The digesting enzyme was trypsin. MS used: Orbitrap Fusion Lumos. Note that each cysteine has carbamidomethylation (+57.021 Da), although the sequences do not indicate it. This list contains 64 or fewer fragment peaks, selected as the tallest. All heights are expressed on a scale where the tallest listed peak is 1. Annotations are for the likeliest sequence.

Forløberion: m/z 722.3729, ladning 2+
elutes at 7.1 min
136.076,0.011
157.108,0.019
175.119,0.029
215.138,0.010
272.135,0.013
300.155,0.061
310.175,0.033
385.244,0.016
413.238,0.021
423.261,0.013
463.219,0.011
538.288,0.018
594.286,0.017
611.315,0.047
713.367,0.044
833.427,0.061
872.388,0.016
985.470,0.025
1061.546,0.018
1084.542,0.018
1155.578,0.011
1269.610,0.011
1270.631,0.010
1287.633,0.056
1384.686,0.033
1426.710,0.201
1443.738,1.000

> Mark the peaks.
175.119 -> y1 | 833.427 -> y7 | 1061.546 -> y9 | 1287.633 -> y11 | 611.315 -> b5 | 872.388 -> b7 | 985.470 -> b8 | 1084.542 -> b9 | 1155.578 -> b10 | 1269.610 -> b11 | 157.108 -> y1-H2O | 272.135 -> y2-NH3 | 594.286 -> b5-NH3 | 713.367 -> parent-H2O 2+ | 1443.738 -> parent | 385.244 -> int TLVA

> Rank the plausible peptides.
RPEIDCTLVANR
Est. probability: 99%

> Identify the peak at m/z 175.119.
The ion y1 gives the peak at m/z 175.119; it corresponds to the last residue (R), charge 1+.

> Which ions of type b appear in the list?
b5, b7, b8, b9, b10 and b11.

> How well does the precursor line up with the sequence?
The m/z should be 722.3723 in theory, so the error is +0.9 ppm.